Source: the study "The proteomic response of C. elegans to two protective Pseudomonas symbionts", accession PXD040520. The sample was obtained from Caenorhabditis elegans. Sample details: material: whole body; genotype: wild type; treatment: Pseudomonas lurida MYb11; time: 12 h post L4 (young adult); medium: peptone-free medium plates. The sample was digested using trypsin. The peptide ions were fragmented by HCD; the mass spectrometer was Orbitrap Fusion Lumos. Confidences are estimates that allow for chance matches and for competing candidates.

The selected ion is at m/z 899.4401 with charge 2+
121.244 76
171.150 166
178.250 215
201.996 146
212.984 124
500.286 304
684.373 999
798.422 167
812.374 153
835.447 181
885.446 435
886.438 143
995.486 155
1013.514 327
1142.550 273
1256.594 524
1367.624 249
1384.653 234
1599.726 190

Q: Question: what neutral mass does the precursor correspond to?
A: Mass (neutral) 1796.866 Da, computed as (m/z − 1.00728) × 2.

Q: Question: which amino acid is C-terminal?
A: Arginine, i.e. R.

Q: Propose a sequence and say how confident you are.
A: VVSQQNEQSNPSPEVR (confidence 0.99)

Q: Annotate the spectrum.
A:
* 500.286 = y4
* 684.373 = y6
* 798.422 = y7
* 885.446 = y8
* 1013.514 = y9
* 1142.550 = y10
* 1256.594 = y11
* 1384.653 = y12
* 1367.624 = y12-NH3
* 171.150 = a2

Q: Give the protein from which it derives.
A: Fibronectin type-III domain-containing protein (let-805, Q9UB28), residues 1790 to 1805.